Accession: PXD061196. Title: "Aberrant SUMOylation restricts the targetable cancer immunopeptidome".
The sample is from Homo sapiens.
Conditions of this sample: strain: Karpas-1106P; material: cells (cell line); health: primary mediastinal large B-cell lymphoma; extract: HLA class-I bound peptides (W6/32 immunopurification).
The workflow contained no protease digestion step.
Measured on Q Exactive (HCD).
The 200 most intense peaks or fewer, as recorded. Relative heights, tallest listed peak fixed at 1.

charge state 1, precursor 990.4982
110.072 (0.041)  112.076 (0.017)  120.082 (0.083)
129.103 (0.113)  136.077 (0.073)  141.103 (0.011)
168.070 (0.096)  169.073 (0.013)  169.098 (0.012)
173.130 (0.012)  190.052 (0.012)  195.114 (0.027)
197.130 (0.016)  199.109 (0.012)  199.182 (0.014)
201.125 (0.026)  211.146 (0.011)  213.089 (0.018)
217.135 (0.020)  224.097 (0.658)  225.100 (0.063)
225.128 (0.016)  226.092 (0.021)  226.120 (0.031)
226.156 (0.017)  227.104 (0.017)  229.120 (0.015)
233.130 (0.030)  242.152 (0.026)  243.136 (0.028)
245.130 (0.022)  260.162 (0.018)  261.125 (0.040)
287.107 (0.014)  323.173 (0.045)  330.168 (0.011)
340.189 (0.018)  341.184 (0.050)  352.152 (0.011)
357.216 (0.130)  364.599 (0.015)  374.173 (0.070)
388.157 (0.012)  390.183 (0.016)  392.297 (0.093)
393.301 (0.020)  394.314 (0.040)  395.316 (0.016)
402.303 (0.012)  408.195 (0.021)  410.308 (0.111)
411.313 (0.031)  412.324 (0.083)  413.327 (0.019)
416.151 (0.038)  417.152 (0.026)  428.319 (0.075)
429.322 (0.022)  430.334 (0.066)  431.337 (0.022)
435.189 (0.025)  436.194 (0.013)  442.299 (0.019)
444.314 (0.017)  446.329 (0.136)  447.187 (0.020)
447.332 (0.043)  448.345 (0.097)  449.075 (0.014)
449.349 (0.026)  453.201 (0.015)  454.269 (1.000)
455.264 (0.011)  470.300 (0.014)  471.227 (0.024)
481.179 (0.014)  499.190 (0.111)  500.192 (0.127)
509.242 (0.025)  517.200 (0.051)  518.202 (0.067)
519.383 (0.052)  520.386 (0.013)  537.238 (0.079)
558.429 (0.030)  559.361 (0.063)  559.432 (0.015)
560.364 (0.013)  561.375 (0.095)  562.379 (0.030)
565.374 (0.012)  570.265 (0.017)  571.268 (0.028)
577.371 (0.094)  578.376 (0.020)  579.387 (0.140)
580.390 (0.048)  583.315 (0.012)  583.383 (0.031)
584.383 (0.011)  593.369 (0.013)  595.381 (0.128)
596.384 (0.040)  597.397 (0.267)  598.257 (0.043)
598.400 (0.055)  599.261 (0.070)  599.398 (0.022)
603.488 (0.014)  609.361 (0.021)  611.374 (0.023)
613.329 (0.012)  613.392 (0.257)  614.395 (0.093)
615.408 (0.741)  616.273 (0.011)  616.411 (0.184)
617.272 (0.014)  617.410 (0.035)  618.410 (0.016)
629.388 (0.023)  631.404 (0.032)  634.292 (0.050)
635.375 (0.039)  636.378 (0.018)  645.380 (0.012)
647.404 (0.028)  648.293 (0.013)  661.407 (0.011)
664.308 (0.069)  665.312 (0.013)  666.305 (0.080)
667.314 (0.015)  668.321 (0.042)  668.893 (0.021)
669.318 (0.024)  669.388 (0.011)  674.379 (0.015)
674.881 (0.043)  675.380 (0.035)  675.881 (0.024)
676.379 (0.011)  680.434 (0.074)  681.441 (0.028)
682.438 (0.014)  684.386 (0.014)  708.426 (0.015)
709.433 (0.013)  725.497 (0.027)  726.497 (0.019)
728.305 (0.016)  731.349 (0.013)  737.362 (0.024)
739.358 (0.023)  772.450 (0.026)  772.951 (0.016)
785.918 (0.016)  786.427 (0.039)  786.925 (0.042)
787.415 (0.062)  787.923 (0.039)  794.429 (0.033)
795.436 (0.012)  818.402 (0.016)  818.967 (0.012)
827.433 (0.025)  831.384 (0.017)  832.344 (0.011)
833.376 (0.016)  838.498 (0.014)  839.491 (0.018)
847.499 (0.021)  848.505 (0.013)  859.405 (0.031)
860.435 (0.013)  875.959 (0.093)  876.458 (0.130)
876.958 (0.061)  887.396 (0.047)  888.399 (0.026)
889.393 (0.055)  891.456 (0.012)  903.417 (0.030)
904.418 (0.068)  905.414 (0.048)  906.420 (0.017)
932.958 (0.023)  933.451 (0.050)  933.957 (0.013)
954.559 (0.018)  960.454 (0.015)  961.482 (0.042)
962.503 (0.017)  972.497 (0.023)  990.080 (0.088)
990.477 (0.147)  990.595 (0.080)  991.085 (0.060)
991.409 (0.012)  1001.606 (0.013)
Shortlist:
1. YPFEPPQI, probability 99%
Modified residues: none; Chemical formula: C49H67N9O13; Calculated mass: 989.4858 Da; Precursor error: +5.1 ppm; Bonds covered: 7 of 7; Taxon: Homo sapiens
Peak identities: 454.269 y4+, 357.216 y3+, 120.082 F immonium, 537.238 b4+, 136.077 Y immonium, 374.173 internal-PFE, 634.292 b5+, 323.173 internal-PPQ, 261.125 b2+, 859.405 b7+, 233.130 a2+, 242.152 y2-H2O+, 827.433 y7+, 509.242 a4+, 471.227 internal-PFEP, 972.497 prec-H2O+, 408.195 b3+, 260.162 y2+, 731.349 b6+, 583.315 y5+